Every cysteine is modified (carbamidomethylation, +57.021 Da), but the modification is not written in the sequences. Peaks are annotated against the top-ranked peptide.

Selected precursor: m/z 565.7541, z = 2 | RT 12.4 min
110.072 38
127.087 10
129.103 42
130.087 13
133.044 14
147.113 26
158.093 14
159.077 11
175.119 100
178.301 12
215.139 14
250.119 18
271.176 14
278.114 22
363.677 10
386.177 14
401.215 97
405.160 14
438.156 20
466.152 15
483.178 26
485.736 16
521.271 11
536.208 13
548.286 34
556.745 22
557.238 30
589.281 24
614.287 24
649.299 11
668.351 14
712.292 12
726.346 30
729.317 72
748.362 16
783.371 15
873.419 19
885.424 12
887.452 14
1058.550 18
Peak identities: 175.119 is y(1), 110.072 is imm(H), 726.346 is y(5), 557.238 is precursor-NH3++, 589.281 is y(4), 556.745 is precursor-H2O++, 873.419 is y(6), 485.736 is y(7)++, 133.044 is a(1), 405.160 is b(3), 158.093 is y(1)-NH3, 363.677 is y(5)++
Possible sequences:
* CPFHNYHR [0.99]
PTMs: only the fixed ones | Formula: C50H67N17O12S | Calculated monoisotopic mass: 1129.4876 Da | Precursor mass error: +5.4 ppm | Backbone bonds with an ion: 5 of 7 | Order taken from the database: N5-H7
Apparently also in the isolation window: RNDLDDPER, 2+, precursor 565.27. Ions: 386.177 is b(3), 401.215 is y(3), 614.287 is b(5), 729.317 is b(6)

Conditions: Digested with trypsin. Fragmentation: HCD; instrument: Orbitrap Fusion Lumos.